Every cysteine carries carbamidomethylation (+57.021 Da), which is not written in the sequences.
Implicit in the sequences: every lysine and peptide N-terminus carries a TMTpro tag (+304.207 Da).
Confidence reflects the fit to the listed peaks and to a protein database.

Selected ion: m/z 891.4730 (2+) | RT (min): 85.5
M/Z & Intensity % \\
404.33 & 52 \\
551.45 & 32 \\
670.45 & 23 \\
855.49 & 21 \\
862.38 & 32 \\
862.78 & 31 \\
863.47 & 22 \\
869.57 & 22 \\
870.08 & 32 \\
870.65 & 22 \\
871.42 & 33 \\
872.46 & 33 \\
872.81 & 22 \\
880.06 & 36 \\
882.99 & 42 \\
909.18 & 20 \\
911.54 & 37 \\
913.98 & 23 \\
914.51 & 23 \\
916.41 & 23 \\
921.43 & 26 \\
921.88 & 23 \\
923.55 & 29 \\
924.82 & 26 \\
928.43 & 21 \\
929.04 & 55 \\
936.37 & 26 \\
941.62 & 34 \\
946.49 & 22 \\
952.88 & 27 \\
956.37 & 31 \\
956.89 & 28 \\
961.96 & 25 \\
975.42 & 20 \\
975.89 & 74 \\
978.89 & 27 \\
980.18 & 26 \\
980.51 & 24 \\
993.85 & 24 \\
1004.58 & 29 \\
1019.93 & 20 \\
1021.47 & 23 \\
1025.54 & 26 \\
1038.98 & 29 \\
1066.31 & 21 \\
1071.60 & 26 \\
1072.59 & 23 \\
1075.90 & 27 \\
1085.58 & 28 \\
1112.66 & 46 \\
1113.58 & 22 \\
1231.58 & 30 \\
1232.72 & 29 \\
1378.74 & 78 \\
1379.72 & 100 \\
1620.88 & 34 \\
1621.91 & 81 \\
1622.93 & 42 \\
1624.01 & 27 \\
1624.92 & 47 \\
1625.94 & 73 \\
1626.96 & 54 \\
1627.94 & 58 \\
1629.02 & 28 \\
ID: VFCCGPSPLTAIR
Reliability: 0.99
Close rivals: -
Modified residues: only the fixed ones | Calculated mass: 1780.9289 Da | Intensity explained: 21% | Bonds covered: 7 of 12 | Neutral mass: 1780.931 Da | Stretches of unproven order: P8-R13
Ions assigned:
ion	m/z
b1	404.33
b2	551.45
y6	670.45
b4	871.42
y9	911.54
b5	928.43
b6	1025.54
y10	1071.60
b7	1112.66
b7 M+1	1113.58
y11	1231.58
y11 M+1	1232.72
y12	1378.74

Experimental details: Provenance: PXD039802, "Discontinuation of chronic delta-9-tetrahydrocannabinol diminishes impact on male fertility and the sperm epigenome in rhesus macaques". Material from Macaca mulatta was analysed. Recorded for this sample: run type: fraction series; material: seminal fluid; mixed conditions: pre-THC, moderate THC, heavy THC and post-discontinuation samples plus pooled reference. Protein cleavage by trypsin. Spectra from Orbitrap Fusion. Fragment m/z values are accurate only to about 0.5.